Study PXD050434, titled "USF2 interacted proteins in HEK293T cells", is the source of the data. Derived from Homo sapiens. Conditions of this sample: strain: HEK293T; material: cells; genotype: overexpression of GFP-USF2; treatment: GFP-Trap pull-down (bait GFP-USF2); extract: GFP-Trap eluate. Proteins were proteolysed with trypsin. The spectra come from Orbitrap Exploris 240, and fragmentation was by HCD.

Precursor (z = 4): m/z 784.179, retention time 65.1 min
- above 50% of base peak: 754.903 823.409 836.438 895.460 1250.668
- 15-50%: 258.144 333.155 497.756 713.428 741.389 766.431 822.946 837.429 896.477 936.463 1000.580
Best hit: FGKFIRINFDVNGYIVGANIETYLLEK
Match probability: 60%
Alternatives: none
Observed mass: 3132.687 Da
Peak labels: y6+ = 766.43, y7+ = 895.46, y11+ = 1250.67, b13++ = 754.90, b14++ = 836.44, y2-H2O+ = 258.14